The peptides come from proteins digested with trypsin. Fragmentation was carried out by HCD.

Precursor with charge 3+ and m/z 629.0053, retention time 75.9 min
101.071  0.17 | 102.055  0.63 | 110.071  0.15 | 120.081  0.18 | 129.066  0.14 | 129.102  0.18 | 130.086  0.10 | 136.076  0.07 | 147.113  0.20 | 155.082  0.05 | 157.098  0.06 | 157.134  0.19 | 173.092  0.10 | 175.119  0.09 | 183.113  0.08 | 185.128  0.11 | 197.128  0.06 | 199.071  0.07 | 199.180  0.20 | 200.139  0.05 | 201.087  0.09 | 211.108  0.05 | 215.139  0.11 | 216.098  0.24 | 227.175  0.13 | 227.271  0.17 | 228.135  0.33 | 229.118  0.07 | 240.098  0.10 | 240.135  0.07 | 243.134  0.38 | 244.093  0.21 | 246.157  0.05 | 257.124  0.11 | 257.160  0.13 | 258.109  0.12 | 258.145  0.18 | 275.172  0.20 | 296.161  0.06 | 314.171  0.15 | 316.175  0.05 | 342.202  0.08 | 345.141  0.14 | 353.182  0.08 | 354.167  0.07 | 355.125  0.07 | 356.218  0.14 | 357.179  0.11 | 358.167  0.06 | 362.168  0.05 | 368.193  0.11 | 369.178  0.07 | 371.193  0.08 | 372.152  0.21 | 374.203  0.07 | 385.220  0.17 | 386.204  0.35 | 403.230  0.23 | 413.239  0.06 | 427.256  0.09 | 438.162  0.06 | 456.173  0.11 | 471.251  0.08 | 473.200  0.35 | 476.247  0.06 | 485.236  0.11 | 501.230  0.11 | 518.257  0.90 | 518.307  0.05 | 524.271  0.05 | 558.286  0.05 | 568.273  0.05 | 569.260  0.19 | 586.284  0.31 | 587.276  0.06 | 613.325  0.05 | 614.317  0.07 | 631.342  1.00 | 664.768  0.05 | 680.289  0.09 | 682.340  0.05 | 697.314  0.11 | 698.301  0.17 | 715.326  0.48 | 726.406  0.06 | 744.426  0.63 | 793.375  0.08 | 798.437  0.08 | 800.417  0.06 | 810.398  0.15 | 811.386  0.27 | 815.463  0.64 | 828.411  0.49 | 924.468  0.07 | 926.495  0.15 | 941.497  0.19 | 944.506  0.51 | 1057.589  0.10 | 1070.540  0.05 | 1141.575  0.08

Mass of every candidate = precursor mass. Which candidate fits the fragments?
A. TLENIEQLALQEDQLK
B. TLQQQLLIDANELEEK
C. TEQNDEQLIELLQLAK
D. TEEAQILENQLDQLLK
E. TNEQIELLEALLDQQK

E.

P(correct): 99%
Fragment matches: 101.071 (Imm-Q), 102.055 (Imm-E), 129.102 (y1-H2O), 130.086 (y1-NH3), 147.113 (y1), 157.134 (int. AL-CO), 173.092 (int. EA-CO), 185.128 (int. AL), 199.071 (b2-NH3), 199.180 (int. LL-CO), 201.087 (int. EA), 215.139 (int. IE-CO), 216.098 (b2), 227.175 (int. LL), 229.118 (int. LD), 240.098 (int. EQ-H2O), 243.134 (int. IE), 244.093 (int. NE), 257.124 (int. QQ), 257.160 (y2-H2O), 258.109 (int. EQ), 258.145 (y2-NH3), 275.172 (y2), 296.161 (int. LEA-H2O), 314.171 (int. LEA), 316.175 (y5^2), 342.202 (int. LLD), 345.141 (b3), 353.182 (int. EQI-H2O), 356.218 (int. IEL), 357.179 (int. LDQ), 371.193 (int. EQI), 372.152 (int. NEQ), 385.220 (y3-H2O), 386.204 (y3-NH3), 403.230 (y3), 413.239 (int. ALLD), 427.256 (int. LLEA), 456.173 (b4-NH3), 473.200 (b4), 485.236 (int. NEQI), 501.230 (y4-NH3), 518.257 (y4), 558.286 (a5), 568.273 (b5-H2O), 569.260 (b5-NH3), 586.284 (b5), 613.325 (y5-H2O), 614.317 (y5-NH3), 631.342 (y5), 697.314 (b6-H2O), 698.301 (b6-NH3), 715.326 (b6), 744.426 (y6), 798.437 (y7-NH3), 800.417 (a7), 810.398 (b7-H2O), 811.386 (b7-NH3), 815.463 (y7), 828.411 (b7), 924.468 (b8-NH3), 926.495 (y8-H2O), 941.497 (b8), 944.506 (y8), 1057.589 (y9), 1070.540 (b9), 1141.575 (b10)